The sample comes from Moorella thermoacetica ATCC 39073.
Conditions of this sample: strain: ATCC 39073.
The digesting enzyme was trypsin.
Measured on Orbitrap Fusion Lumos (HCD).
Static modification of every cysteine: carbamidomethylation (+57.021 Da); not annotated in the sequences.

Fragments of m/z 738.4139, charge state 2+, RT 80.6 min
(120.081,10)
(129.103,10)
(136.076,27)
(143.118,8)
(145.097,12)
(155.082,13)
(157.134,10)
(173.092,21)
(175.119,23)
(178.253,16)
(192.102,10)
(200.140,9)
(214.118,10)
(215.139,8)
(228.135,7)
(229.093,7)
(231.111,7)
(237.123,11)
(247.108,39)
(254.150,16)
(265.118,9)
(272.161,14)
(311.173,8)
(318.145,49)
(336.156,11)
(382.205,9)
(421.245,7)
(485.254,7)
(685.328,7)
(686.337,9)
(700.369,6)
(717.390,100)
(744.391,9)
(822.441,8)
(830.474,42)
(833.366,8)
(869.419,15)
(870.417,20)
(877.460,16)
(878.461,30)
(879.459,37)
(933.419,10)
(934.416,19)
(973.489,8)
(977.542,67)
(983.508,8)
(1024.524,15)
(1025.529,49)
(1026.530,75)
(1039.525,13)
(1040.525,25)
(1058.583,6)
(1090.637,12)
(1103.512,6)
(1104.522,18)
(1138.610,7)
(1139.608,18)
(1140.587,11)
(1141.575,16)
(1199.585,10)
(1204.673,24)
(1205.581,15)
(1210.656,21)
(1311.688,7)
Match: TAVNLFIPTSGISR
Match probability: 0.99
Modifications: none
Formula: C66H110N18O20
Matched intensity: 31%
Bonds covered: 7 of 13
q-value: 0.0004
Order taken from the database: T1-A2, P8-S13
Fragment matches:
717.390  y7
977.542  y9
830.474  y8
1204.673  y11
175.119  y1
173.092  b2
254.150  b3-H2O
272.161  b3
155.082  b2-H2O
1090.637  y10
145.097  a2
120.081  immonium F
700.369  y7-NH3